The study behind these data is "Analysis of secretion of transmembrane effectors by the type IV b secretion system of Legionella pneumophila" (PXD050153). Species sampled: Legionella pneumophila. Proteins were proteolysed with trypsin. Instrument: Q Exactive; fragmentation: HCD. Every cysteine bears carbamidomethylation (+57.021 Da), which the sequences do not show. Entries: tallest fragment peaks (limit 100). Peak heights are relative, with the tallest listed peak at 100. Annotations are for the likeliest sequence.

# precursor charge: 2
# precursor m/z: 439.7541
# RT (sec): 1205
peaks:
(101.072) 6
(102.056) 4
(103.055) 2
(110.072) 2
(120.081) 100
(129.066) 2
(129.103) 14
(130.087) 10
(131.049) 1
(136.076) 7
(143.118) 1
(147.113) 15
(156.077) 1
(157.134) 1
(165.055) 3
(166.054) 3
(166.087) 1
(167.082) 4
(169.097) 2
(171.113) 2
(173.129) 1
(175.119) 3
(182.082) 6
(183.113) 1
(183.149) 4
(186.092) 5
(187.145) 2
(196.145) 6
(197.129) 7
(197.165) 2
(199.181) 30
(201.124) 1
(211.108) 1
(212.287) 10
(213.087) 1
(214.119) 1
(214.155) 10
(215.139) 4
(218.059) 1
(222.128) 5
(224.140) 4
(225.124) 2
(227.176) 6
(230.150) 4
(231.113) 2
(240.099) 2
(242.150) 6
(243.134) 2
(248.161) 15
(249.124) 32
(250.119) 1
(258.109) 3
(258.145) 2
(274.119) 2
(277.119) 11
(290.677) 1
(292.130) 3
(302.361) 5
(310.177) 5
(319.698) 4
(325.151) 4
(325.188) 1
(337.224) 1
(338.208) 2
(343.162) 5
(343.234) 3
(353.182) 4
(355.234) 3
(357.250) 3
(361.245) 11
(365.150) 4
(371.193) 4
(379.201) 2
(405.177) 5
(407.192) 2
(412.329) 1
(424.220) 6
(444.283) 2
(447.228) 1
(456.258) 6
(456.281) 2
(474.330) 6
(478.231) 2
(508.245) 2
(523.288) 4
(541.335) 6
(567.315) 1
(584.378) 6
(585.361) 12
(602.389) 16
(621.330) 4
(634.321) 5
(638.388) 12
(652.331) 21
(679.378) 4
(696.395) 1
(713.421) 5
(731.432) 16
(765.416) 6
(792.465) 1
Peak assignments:
- 101.072: imm. Q
- 102.056: imm. E
- 120.081: imm. F
- 129.103: y1-H2O
- 130.087: y1-NH3
- 147.113: y1
- 187.145: internal LT-CO
- 197.129: internal LT-H2O
- 199.181: internal IL-CO
- 214.155: internal QI-CO
- 215.139: internal LT
- 227.176: internal IL
- 230.150: y2-H2O
- 240.099: internal EQ-H2O
- 242.150: internal QI
- 248.161: y2
- 249.124: a2
- 258.109: internal EQ
- 277.119: b2
- 343.234: y3-H2O
- 353.182: internal EQI-H2O
- 355.234: internal QIL
- 361.245: y3
- 371.193: internal EQI
- 405.177: b3
- 456.281: internal QILT
- 474.330: y4
- 584.378: y5-H2O
- 585.361: y5-NH3
- 602.389: y5
- 713.421: y6-H2O
- 731.432: y6
Candidate: FEQILTK
Match confidence: 0.99
PTMs: none | Molecular formula: C41H67N9O12 | Mass error: +3.1 ppm | From protein: Type 4 apparatus protein DotY (dotY, Q5ZYR7) | Observed mass: 877.494 Da